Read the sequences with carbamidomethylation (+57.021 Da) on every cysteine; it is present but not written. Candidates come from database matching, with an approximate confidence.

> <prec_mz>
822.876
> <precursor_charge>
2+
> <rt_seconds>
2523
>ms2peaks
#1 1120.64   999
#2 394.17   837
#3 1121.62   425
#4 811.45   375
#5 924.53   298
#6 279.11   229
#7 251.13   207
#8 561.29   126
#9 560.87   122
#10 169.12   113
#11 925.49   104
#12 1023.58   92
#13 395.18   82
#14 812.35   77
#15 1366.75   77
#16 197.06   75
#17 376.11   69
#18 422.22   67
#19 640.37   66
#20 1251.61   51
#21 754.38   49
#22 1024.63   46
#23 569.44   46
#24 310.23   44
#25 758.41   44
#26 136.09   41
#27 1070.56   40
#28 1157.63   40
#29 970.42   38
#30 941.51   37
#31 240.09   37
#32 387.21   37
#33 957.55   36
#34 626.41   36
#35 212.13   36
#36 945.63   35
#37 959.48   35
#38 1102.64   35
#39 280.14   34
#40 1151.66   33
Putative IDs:
  DYDMPVLGNAFGSMK (secure, 99%)
Modified residues: none; Theoretical neutral mass: 1643.7324 Da; Intensity explained: 84%; Cleavages seen: 10 of 14; Protein match: UbiD family decarboxylase (Nmar_0555, A9A238); Residues: 54-68; Protein's organism: Nitrosopumilus maritimus; Neutral mass: 1643.737 Da
Explained peaks: [(422.22, "y4"), (569.44, "y5"), (640.37, "y6"), (754.38, "y7"), (811.45, "y8"), (924.53, "y9"), (1023.58, "y10"), (1120.64, "y11"), (561.29, "y11^2"), (1251.61, "y12"), (626.41, "y12^2"), (1366.75, "y13"), (279.11, "b2"), (394.17, "b3"), (1102.64, "y11-H2O"), (376.11, "b3-H2O"), (251.13, "a2"), (136.09, "imm. Y"), (395.18, "b3+i"), (812.35, "y8+i"), (925.49, "y9+i"), (1024.63, "y10+i"), (1121.62, "y11+i")]

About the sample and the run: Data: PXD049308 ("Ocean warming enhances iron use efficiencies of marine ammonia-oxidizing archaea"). Sample: Nitrosopumilus maritimus SCM1. Recorded for this sample: strain: SCM1; material: whole cells; medium: trace metal clean medium with 1 mM ammonia. Proteins were digested with trypsin. For these measurements the instrument was Orbitrap Fusion. Expect fragment mass errors of up to 0.5 m/z.